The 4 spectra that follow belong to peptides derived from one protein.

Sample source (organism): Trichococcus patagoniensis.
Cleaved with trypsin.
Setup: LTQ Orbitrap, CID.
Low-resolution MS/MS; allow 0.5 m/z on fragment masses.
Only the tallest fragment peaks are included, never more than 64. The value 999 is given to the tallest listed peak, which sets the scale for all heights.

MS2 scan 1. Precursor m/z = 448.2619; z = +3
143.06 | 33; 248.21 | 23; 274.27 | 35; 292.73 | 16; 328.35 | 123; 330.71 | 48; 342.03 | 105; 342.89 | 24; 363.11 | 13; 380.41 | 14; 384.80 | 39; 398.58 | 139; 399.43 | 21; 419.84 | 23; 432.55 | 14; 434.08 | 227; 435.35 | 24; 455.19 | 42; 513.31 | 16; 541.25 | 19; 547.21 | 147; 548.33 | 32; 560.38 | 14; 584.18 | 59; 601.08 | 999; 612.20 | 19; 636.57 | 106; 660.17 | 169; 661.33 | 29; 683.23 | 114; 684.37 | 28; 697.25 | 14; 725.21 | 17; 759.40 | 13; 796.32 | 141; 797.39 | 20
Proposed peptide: AAGDRIVLIGETK
Est. probability: 99%
Assigned peaks:
143.06: b2
274.27: y5^2+
330.71: y6^2+
342.03: b7^2+
398.58: b8^2+
434.08: y4
455.19: b9^2+
547.21: y5
584.18: b6
601.08: y11^2+
636.57: y12^2+
660.17: y6
661.33: y6 13C
683.23: b7
684.37: b7 13C
759.40: y7
796.32: b8
797.39: b8 13C

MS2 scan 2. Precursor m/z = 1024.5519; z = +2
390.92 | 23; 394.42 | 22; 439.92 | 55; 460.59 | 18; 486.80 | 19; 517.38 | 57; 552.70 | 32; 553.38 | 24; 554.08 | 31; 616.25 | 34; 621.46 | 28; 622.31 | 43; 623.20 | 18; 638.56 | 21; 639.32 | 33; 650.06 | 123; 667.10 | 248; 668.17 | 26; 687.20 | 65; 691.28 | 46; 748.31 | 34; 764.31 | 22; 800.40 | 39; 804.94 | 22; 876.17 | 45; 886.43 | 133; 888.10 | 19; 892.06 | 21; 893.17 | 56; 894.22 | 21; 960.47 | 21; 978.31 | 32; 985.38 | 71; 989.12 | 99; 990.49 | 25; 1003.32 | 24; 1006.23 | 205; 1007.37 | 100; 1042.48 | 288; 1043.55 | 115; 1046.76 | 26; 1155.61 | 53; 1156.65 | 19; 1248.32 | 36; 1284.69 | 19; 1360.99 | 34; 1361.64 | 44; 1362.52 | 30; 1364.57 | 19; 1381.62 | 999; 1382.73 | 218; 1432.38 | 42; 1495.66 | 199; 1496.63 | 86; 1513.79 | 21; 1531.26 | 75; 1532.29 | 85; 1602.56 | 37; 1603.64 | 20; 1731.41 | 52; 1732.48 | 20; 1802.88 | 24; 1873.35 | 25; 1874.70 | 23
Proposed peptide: YLYLNPEIGGQIAVAEAAR
Est. probability: 99%
Assigned peaks:
439.92: b3
517.38: y5
553.38: b4
616.25: y6
639.32: a5
650.06: b5-NH3
667.10: b5
668.17: b5 13C
687.20: y7
691.28: y14^2+
748.31: y15^2+
764.31: b6
800.40: y8
804.94: y16^2+
876.17: b7-NH3
886.43: y17^2+
893.17: b7
894.22: b7 13C
978.31: a8
985.38: y10
989.12: b8-NH3
1006.23: b8
1007.37: b8 13C
1042.48: y11
1043.55: y11 13C
1155.61: y12
1156.65: y12 13C
1248.32: b11
1361.64: b12
1362.52: b12 13C
1364.57: y14-NH3
1381.62: y14
1382.73: y14 13C
1495.66: y15
1496.63: y15 13C
1513.79: b14-H2O
1602.56: b15
1603.64: b15 13C
1802.88: b17

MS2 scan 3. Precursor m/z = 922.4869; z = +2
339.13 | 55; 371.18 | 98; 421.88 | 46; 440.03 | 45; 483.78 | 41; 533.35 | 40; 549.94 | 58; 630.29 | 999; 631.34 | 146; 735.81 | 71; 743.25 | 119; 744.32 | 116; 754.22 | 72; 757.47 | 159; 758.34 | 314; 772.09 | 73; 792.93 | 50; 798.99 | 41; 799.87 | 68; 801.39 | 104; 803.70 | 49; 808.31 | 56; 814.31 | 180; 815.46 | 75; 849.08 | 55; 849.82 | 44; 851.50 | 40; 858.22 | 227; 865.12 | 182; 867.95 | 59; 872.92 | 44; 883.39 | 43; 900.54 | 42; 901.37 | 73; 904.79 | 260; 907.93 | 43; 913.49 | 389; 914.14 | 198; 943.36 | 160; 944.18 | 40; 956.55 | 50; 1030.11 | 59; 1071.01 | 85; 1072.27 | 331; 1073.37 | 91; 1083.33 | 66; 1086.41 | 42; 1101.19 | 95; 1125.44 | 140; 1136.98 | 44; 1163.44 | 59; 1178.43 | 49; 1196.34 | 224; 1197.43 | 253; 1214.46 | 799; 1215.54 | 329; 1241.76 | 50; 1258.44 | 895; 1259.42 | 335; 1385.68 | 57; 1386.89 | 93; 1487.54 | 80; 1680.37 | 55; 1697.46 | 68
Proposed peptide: EVQTKWEEAIPC(+57.02)LLK
Est. probability: 99%
Assigned peaks:
339.13: b3-H2O
440.03: b4-H2O
533.35: y4
630.29: y5
631.34: y5 13C
743.25: y6
754.22: b6-H2O
772.09: b6
808.31: y13^2+
814.31: y7
815.46: y7 13C
858.22: y14^2+
883.39: b7-H2O
901.37: b7
913.49: precursor-H2O^2+
914.14: precursor-NH3^2+
943.36: y8
944.18: y8 13C
1072.27: y9
1073.37: y9 13C
1083.33: b9-H2O
1101.19: b9
1196.34: b10-H2O
1197.43: b10-NH3
1214.46: b10
1215.54: b10 13C
1258.44: y10
1259.42: y10 13C
1487.54: y12

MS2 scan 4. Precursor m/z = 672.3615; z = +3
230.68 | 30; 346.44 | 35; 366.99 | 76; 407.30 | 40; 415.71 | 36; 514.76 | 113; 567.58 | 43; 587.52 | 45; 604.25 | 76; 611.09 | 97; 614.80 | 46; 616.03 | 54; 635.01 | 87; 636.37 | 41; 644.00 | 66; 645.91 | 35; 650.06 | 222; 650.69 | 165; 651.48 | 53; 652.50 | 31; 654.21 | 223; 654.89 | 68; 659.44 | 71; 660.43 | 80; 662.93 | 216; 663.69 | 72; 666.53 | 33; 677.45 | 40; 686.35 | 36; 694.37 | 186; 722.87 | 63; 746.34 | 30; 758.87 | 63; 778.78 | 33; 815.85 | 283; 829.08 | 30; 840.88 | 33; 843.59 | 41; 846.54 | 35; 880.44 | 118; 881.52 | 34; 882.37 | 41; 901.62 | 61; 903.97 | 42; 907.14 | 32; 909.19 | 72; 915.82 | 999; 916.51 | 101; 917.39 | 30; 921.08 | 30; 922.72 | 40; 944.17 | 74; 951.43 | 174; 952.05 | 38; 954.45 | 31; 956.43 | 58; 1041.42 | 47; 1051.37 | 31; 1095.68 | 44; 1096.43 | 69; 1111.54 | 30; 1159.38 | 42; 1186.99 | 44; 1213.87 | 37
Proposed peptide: IAAENETINLDVKEVQTK
Est. probability: 99%
Assigned peaks:
604.25: y5
611.09: y16^3+ or b6-NH3
635.01: y17^3+ or y11-H2O^2+
644.00: y11^2+
694.37: y12^2+
758.87: y13^2+
815.85: y14^2+
880.44: y15^2+
915.82: y16^2+
951.43: y17^2+
956.43: b9

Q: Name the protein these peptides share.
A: Phosphoribosylformylglycinamidine synthase subunit PurL (purL, A0A2T5IIH5).

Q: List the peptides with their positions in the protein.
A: YLYLNPEIGGQIAVAEAAR (470-488), AAGDRIVLIGETK (577-589), IAAENETINLDVKEVQTK (712-729), EVQTKWEEAIPCLLK (725-739).

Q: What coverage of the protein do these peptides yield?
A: The sequence coverage is 60 of 742 residues, equal to 8%.